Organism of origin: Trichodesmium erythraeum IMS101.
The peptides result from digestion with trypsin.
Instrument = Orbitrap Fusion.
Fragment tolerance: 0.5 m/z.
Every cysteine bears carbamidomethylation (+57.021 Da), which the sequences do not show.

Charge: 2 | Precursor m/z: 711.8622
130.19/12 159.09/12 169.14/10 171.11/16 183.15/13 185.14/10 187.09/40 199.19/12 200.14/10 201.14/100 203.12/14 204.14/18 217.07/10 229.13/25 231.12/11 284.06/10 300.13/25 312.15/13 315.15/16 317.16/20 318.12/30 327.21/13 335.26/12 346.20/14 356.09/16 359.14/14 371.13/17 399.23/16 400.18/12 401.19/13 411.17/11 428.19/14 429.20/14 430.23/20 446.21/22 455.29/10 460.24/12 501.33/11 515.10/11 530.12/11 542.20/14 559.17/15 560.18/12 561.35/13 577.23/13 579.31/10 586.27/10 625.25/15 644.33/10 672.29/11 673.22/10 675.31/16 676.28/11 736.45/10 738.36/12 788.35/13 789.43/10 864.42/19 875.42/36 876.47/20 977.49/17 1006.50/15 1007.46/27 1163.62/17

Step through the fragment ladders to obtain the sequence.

The precursor at m/z 711.8622 with charge 2+ has a neutral mass of 1421.710 Da.

y series | from C-terminus | start H2O + H+ (19.018):
y2 204.14: +185.12 = a gap consistent with A + N, or G + K/Q
y3 317.16: +113.02 = L/I
y4 430.23: +113.07 = L/I
y5 561.35: +131.12 = M
y6 675.31: +113.96 = N
y7 788.35: +113.04 = L/I
y8 875.42: +87.07 = S
y9 1006.50: +131.08 = M
From the last y ion to the whole peptide (MH+): 416.22 = a gap of unknown composition

Here is the b series, read from the N-terminus and starting from a proton (1.007):
b(n) 187.09: +186.08 = a gap consistent with W, or A + D, or E + G, or S + V
b(n) 318.12: +131.03 = M

Given the precursor mass, the b ion at 318.12 and the y ion at 1006.50 break bonds that are 99.10 apart: V

So far the sequence reads <gap 186.08>MVMSLNMLL<gap 185.12>, with masses in place of the unread parts. I and L are not distinguished.

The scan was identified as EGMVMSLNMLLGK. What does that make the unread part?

Gap 186.08 -> EG (186.064)
Gap 185.12 -> GK (185.116)
The peptide's calculated mass is 1421.708 Da.

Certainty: 0.99
Fragment assignments:
a2: 159.09
b2: 187.09
y2: 204.14
y3-NH3 or b3-H2O: 300.13
y3: 317.16
b3: 318.12
y4: 430.23
b5-H2O: 530.12
y5: 561.35
y6: 675.31
y7: 788.35
y8: 875.42
y8 isotope: 876.47
y9: 1006.50